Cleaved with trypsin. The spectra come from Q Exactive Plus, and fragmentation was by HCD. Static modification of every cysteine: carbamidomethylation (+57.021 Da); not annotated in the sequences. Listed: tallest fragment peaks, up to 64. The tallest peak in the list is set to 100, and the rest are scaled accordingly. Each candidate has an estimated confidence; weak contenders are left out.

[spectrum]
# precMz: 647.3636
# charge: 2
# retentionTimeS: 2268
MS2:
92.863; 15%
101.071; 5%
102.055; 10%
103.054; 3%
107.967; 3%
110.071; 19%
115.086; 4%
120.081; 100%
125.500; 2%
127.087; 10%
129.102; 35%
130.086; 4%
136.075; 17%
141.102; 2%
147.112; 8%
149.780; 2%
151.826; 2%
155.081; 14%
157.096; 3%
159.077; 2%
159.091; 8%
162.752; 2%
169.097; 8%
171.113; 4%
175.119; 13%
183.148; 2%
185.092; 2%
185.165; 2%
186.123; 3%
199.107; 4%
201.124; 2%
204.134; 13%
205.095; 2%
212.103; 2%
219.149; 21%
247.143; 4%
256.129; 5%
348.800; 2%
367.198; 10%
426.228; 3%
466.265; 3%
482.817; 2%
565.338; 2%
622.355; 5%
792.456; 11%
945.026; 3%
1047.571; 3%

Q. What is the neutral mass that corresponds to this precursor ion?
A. Evaluating 2 × (m/z − 1.00728) gives 1292.713 Da.

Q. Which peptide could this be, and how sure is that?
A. VFGPTGIGVVYGK (99%)

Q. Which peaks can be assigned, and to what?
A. 120.081 (imm F), 127.087 (int GP-CO), 129.102 (y1-H2O), 130.086 (y1-NH3), 136.075 (imm Y), 147.112 (y1), 155.081 (int GP), 157.096 (int GV), 159.077 (int TG), 171.113 (int GI), 186.123 (y2-H2O), 199.107 (int PT), 204.134 (y2), 205.095 (int FG), 219.149 (a2), 247.143 (b2), 256.129 (int GPT), 367.198 (y3), 466.265 (y4), 565.338 (y5), 622.355 (y6), 792.456 (y8), 1047.571 (y11)

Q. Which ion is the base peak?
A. m/z 120.081 corresponds to imm F, i.e. the immonium ion of phenylalanine.

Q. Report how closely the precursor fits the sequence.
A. The calculated m/z equals 647.3637; accordingly, the error equals -0.2 ppm.

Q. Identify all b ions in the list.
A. b2.

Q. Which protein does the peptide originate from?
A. Cysteine desulfurase (LMG27198_24450, A0A9W6GV16, Methylocystis echinoides), residues 573 to 585 (other genes whose proteins hold it: 1).